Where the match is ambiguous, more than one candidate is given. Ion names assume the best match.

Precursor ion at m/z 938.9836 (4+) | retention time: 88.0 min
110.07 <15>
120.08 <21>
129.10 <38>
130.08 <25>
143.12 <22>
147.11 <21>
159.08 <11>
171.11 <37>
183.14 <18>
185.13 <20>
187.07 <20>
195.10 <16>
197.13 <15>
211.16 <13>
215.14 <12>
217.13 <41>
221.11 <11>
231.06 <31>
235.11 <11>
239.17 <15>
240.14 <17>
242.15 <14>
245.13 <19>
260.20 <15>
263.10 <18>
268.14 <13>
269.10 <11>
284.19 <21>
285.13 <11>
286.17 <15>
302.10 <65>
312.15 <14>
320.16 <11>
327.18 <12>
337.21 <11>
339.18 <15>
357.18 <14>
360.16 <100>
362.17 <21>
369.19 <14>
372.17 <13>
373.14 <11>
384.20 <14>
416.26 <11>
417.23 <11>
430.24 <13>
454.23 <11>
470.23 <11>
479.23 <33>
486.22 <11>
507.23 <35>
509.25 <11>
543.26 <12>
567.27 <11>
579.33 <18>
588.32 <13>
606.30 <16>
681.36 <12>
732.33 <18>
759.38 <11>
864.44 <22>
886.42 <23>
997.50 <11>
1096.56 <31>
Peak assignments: 147.11 y1; 260.20 y2; 171.11 b2; 284.19 b3; 129.10 y1-H2O; 130.08 y1-NH3; 567.27 b6-H2O; 143.12 a2; 110.07 imm(H); 120.08 imm(F)
Peptide candidates: {"LGLADDALPFDFVFHGGSGSEKEKIEEALTYGVIK": "60%"}

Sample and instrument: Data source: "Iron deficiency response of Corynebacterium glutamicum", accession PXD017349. The sample is from Corynebacterium glutamicum ATCC 13032. The digestion used trypsin. For these measurements the instrument was TripleTOF 6600.